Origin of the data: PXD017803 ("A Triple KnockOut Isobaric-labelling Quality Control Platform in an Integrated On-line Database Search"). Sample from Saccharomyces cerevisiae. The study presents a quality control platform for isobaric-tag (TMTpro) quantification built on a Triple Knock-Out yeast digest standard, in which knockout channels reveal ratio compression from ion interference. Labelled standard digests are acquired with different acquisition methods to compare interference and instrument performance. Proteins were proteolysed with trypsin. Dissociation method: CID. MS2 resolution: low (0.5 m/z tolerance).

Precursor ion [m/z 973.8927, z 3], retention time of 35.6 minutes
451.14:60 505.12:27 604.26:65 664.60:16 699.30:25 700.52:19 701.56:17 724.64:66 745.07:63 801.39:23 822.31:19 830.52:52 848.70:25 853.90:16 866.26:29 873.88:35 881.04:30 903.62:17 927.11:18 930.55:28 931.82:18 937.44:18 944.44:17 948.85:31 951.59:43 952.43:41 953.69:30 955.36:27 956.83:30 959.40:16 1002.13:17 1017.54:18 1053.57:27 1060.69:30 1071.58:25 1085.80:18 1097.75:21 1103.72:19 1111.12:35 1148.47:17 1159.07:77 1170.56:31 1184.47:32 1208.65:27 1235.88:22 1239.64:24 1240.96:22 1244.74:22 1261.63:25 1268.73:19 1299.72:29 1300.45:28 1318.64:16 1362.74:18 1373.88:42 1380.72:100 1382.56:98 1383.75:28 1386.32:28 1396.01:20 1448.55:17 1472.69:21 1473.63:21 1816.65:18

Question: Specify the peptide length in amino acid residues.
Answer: Length: 18 residues.

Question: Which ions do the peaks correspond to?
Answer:
451.14 → y1 +K(itraq8)
699.30 → y3 +FT
1472.69 → y10
1159.07 → y15++
1208.65 → y16++ +V
505.12 → b2 +(itraq8)-TV
604.26 → b3 +V
724.64 → b8++
830.52 → b10++ +PD
866.26 → b11++ +A
930.55 → b12++ +E
1053.57 → b14++ +VF
1111.12 → b15++ +D
1184.47 → b16++ +F
1060.69 → y13++ or y6
1473.63 → y10 isotope

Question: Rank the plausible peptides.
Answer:
1. (itraq8)-TVVPVTNK(itraq8)PDAEVFDFTK(itraq8), probability 99%

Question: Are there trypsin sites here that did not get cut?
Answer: No, none.

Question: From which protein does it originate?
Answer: AMP deaminase (AMD1, P15274), residues 241 to 258.

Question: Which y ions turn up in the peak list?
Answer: y1, y3, y10, y15 and y16.

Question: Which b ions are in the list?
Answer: b2, b3, b8, b10, b11, b12, b14, b15 and b16.